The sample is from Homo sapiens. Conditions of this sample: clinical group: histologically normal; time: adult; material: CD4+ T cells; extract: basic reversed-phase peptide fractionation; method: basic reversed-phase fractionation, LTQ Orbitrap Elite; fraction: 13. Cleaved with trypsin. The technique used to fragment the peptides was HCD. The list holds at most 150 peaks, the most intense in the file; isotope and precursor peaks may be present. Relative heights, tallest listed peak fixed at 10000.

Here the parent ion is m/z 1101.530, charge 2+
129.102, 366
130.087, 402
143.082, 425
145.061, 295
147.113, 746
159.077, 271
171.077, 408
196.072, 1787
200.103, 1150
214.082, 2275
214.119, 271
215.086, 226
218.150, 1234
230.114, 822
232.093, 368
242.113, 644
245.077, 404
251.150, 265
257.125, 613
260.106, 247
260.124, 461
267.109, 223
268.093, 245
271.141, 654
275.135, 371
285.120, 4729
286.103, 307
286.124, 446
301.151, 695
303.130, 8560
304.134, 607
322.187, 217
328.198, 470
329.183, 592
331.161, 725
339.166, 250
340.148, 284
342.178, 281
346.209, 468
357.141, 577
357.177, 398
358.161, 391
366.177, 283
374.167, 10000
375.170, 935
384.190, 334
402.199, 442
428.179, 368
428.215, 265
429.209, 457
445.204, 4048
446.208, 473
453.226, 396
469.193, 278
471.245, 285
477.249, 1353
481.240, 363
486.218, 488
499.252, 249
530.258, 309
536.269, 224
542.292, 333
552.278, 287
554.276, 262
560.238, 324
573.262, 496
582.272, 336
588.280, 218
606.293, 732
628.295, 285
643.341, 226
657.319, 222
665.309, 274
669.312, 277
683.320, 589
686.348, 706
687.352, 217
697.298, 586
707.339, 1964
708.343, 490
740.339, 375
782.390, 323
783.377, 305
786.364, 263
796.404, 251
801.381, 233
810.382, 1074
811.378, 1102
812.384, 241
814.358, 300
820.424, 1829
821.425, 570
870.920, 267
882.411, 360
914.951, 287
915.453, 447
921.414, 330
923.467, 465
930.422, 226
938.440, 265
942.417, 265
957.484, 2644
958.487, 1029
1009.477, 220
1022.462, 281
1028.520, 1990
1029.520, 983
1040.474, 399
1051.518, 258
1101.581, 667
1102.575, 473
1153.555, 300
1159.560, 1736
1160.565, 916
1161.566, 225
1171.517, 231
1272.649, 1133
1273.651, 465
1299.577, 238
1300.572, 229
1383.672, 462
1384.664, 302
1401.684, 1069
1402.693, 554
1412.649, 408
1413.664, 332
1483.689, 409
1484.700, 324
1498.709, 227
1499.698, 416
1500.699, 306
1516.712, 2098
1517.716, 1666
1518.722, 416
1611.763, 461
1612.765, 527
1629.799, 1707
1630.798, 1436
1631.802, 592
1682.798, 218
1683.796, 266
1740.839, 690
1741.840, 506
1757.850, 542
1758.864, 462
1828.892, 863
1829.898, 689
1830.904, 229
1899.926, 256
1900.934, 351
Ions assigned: [(147.113, "y1"), (218.150, "y2"), (346.209, "y3"), (477.249, "y4"), (606.293, "y5"), (707.339, "y6"), (820.424, "y7"), (957.484, "y8"), (1028.520, "y9"), (1159.560, "y10"), (1272.649, "y11"), (1401.684, "y12"), (1516.712, "y13"), (1629.799, "y14"), (1757.850, "y15"), (1828.892, "y16"), (914.951, "y16++"), (1899.926, "y17"), (145.061, "b1"), (232.093, "b2"), (303.130, "b3"), (374.167, "b4"), (445.204, "b5"), (573.262, "b6"), (686.348, "b7"), (801.381, "b8"), (930.422, "b9"), (129.102, "y1-H2O"), (130.087, "y1-NH3"), (328.198, "y3-H2O"), (329.183, "y3-NH3"), (588.280, "y5-H2O"), (1383.672, "y12-H2O"), (1498.709, "y13-H2O"), (1499.698, "y13-NH3"), (1612.765, "y14-NH3"), (1740.839, "y15-NH3"), (870.920, "y15-NH3++"), (214.082, "b2-H2O"), (285.120, "b3-H2O"), (275.135, "a3"), (143.082, "int(AA)"), (159.077, "int(SA)"), (200.103, "int(AQ)"), (214.119, "int(AAA)"), (230.114, "int(SAA)"), (245.077, "int(DE)"), (251.150, "int(HL)"), (260.106, "int(MQ)"), (271.141, "int(AAQ)"), (301.151, "int(SAAA)"), (322.187, "int(AHL)"), (340.148, "int(LDE-H2O)"), (342.178, "int(AAAQ)"), (357.177, "int(QLD)"), (358.161, "int(LDE)"), (428.215, "int(AQLD)"), (453.226, "int(LMAH)"), (471.245, "int(LDEL)"), (481.240, "int(HLTE)"), (486.218, "int(QLDE)"), (215.086, "b2-H2O M+1"), (286.124, "b3-H2O M+1"), (304.134, "b3 M+1"), (375.170, "b4 M+1"), (446.208, "b5 M+1"), (687.352, "b7 M+1"), (708.343, "y6 M+1"), (821.425, "y7 M+1"), (915.453, "y16++ M+1"), (958.487, "y8 M+1"), (1029.520, "y9 M+1"), (1160.565, "y10 M+1"), (1161.566, "y10 M+2"), (1273.651, "y11 M+1"), (1384.664, "y12-H2O M+1"), (1402.693, "y12 M+1"), (1500.699, "y13-NH3 M+1"), (1517.716, "y13 M+1"), (1518.722, "y13 M+2"), (1630.798, "y14 M+1"), (1631.802, "y14 M+2"), (1741.840, "y15-NH3 M+1"), (1758.864, "y15 M+1"), (1829.898, "y16 M+1"), (1830.904, "y16 M+2"), (1900.934, "y17 M+1")]
Proposed peptide: [+43.0058]-TSAAAQLDELMAHLTEMQAK
Probability correct: 99%
PTMs: carbamylation on the N-terminus
Molecular formula: C91H152N26O33S2
Monoisotopic mass: 2201.0457 Da
Source protein: Leupaxin (LPXN, O60711)
Residues: 87-106
Taxon: Homo sapiens